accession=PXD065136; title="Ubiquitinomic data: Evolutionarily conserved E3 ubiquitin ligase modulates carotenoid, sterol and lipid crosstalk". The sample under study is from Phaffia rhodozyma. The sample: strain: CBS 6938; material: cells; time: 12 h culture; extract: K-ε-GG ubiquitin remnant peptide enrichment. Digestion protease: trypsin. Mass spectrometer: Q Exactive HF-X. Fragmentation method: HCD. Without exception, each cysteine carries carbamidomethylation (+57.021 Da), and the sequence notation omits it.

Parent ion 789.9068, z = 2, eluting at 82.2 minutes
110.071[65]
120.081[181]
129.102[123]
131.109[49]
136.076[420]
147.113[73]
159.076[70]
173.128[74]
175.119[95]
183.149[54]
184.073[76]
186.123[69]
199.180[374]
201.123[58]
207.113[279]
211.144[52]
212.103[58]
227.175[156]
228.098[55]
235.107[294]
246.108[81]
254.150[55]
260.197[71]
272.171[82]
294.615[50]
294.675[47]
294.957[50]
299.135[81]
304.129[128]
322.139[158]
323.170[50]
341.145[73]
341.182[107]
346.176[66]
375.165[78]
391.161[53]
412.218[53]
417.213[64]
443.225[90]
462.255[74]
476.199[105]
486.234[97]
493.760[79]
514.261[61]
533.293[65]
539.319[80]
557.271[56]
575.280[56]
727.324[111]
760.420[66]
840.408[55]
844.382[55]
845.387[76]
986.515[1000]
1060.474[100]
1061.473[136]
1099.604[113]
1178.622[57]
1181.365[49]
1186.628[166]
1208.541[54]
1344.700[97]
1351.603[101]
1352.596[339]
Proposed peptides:
* YASASLPENLASDLK - 99%
Molecular formula: C69H111N17O25; Theoretical neutral mass: 1577.7937 Da; Mass error: +3.4 ppm; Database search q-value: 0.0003; From protein: Proteinase inhibitor, propeptide (A0A0F7SIV6); Residues: 45-59; Species: Phaffia rhodozyma; Precursor neutral mass: 1577.799 Da
Annotated peaks:
| m/z | ion |
|---|---|
| 129.10 | y1-H2O |
| 136.08 | Imm-Y |
| 147.11 | y1 |
| 159.08 | internal-AS |
| 173.13 | internal-SL-CO |
| 183.15 | internal-LP-CO |
| 201.12 | internal-SL |
| 207.11 | a2 |
| 211.14 | internal-LP |
| 228.10 | internal-SAS-H2O |
| 235.11 | b2 |
| 246.11 | internal-SAS |
| 260.20 | y2 |
| 304.13 | b3-H2O |
| 322.14 | b3 |
| 341.15 | internal-PEN |
| 375.17 | b4-H2O |
| 462.26 | y4 |
| 493.76 | y9^2 |
| 533.29 | y5 |
| 575.28 | b6-H2O |
| 760.42 | y7 |
| 986.52 | y9 |
| 1099.60 | y10 |
| 1186.63 | y11 |
| 1344.70 | y13 |